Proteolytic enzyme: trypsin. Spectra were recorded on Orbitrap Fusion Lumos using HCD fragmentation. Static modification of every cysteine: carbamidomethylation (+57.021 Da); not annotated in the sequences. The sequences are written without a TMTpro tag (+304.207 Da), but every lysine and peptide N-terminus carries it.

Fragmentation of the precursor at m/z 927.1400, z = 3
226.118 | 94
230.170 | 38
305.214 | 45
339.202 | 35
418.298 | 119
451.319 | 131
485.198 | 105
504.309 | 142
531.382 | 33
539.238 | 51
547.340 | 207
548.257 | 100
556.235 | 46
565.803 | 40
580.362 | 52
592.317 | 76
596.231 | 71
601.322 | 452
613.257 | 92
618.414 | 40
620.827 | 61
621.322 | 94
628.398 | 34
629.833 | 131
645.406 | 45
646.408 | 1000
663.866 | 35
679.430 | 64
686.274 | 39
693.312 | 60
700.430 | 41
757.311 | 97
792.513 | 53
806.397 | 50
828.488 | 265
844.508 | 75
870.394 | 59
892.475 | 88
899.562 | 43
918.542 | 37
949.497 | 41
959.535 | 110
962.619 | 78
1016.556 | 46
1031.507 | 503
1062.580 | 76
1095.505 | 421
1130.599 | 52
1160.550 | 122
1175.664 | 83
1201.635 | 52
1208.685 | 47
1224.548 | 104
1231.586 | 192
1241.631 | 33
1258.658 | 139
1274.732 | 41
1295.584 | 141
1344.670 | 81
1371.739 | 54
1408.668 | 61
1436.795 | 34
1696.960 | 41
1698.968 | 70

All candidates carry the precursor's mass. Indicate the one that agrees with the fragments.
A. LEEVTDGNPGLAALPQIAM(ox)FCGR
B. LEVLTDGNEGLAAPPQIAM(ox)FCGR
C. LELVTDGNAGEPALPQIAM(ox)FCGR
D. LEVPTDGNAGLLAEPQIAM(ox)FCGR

D, i.e. LEVPTDGNAGLLAEPQIAM(ox)FCGR. b and y ions that find a matching peak: 8 for A, 9 for B, 8 for C and 19 for D.

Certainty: firm, 99%
Identified fragments: [(539.238, "y4"), (686.274, "y5"), (757.311, "y6"), (870.394, "y7"), (1095.505, "y9"), (548.257, "y9^2+"), (1224.548, "y10"), (1295.584, "y11"), (1408.668, "y12"), (418.298, "b1"), (547.340, "b2"), (646.408, "b3"), (844.508, "b5"), (959.535, "b6"), (1016.556, "b7"), (1130.599, "b8"), (1201.635, "b9"), (1258.658, "b10"), (1371.739, "b11"), (693.312, "y6-64"), (806.397, "y7-64"), (1031.507, "y9-64"), (1160.550, "y10-64"), (1231.586, "y11-64"), (1344.670, "y12-64"), (628.398, "b3-18"), (1241.631, "b10-17"), (618.414, "a3"), (226.118, "int. PQ"), (339.202, "int. PQI"), (485.198, "int. PTDGN"), (556.235, "int. PTDGNA"), (305.214, "tag ion")]